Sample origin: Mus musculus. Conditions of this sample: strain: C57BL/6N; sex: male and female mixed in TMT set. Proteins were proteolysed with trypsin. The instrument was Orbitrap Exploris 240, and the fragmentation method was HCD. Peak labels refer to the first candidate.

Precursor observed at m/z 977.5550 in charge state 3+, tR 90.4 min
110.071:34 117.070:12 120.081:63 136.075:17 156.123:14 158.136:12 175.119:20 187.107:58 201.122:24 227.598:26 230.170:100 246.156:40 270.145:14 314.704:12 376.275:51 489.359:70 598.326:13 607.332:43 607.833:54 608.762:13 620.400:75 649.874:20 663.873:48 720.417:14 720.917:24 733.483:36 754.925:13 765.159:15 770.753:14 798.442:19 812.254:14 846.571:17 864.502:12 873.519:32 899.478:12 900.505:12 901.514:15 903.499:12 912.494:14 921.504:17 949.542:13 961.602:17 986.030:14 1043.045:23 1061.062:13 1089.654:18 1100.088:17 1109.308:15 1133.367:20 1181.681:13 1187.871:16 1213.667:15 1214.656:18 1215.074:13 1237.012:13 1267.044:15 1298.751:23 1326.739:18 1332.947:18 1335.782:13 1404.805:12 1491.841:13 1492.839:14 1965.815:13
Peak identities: cleaved tag = 230.170; y3 = 620.400; y2 = 489.359; b9++ isotope = 607.833; y1 = 376.275; b10++ = 663.873; b9++ = 607.332; y4 = 733.483; a5 = 873.519; b17++ = 1043.045; a10 = 1298.751; b13-H2O++ = 798.442; b10 = 1326.739; y7 = 1089.654; y6 = 961.602; b15++ = 921.504; y5 = 846.571; b9 = 1213.667; b5 = 901.514; b15-H2O++ = 912.494; b11++ = 720.417; y11 isotope = 1492.839; y11 = 1491.841; b12-H2O++ = 754.925; b9-H2O++ = 598.326; y10 = 1404.805; b3++ = 314.704
Hits:
- (tmt)-RIEC(cam)LPASGLLSSLDQDLLMLK(tmt) 99%
Formula: C123[13C]8H226N30[15N]2O38S2
Monoisotopic mass: 2929.6386 Da
Intensity explained: 53%
Backbone bonds with an ion: 13 of 21
Source protein: Oxysterol-binding protein-related protein 11 (Osbpl11, Q8CI95)
Position in protein: 242-263
Species: Mus musculus
Stretches of unproven order: R1-E3, C4-L5, P6-G9, S13-D15